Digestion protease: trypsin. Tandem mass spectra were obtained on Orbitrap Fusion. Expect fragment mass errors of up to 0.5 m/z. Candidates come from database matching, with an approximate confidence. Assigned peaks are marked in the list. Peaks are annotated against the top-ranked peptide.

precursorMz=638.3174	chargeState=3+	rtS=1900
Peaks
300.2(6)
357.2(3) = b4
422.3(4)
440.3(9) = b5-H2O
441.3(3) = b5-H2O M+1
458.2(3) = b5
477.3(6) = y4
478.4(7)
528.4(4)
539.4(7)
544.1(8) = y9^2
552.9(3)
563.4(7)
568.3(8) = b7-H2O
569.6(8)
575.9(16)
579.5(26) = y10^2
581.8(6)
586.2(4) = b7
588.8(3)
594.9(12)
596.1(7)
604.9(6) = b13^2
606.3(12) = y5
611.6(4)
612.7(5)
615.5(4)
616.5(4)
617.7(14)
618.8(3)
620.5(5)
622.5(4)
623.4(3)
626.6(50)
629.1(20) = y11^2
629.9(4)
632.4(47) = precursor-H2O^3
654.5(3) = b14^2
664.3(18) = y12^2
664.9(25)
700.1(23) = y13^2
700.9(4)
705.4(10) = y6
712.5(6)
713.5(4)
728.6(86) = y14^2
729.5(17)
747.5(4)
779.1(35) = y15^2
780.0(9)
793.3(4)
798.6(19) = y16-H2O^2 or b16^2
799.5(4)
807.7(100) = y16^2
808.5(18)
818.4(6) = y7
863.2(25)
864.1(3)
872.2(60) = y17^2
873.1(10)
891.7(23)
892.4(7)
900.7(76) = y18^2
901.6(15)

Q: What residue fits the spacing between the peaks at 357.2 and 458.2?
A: A difference of 101.0 is observed; it matches threonine (T), residue mass 101.0.

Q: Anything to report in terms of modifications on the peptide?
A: Yes. To be listed: carbamidomethylation on C16.

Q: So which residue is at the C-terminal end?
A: R, arginine.

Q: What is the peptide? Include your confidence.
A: LGEGTGAAVAMHLVEC[+57.0215]AAR (prob. 99%)